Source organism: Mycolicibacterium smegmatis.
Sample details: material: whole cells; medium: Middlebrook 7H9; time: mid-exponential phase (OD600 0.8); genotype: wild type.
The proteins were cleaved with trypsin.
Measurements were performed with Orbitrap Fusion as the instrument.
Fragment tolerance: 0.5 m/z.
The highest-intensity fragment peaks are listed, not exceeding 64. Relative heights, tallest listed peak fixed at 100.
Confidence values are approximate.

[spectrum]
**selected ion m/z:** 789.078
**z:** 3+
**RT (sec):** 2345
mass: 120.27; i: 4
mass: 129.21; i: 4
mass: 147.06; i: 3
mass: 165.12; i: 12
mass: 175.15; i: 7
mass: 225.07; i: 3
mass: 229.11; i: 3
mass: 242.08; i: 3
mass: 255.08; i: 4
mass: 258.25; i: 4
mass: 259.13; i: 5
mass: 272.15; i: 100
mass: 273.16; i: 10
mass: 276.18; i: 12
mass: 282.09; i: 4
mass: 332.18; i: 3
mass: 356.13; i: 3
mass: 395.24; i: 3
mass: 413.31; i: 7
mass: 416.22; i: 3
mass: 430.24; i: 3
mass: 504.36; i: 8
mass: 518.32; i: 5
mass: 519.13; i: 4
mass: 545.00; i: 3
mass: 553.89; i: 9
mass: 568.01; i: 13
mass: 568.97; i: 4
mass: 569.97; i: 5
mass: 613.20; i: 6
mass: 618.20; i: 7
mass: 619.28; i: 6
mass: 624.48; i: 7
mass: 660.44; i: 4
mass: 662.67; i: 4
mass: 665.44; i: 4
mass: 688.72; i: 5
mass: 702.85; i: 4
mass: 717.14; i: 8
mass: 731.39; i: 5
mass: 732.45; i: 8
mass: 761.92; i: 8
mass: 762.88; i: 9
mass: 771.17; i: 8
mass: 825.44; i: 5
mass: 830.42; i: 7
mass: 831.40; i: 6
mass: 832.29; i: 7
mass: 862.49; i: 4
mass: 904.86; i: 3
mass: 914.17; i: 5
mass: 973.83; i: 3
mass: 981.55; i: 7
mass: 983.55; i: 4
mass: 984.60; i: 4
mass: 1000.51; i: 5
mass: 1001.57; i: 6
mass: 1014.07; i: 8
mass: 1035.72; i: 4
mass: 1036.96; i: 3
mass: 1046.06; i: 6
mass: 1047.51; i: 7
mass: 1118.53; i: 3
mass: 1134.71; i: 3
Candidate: FQQAGHRPIVLAGGATGM[Oxidation]IGDPR, 0.99
Modified residues: oxidation on M18; Molecular formula: C102H165N33O30S; Bonds covered: 9 of 22; Protein: Tyrosine--tRNA ligase (tyrS, A0QYR4); Protein positions: 67-89; Observed mass: 2364.212 Da
Peak assignments: [(175.15, "y1"), (259.13, "b2-NH3"), (272.15, "y2"), (276.18, "b2"), (568.01, "b10²⁺"), (624.48, "b11²⁺"), (717.14, "b14²⁺"), (761.92, "y16-H2O²⁺"), (771.17, "y16²⁺"), (825.44, "b7"), (862.49, "y8"), (1035.72, "b9"), (1118.53, "y12"), (1134.71, "b10")]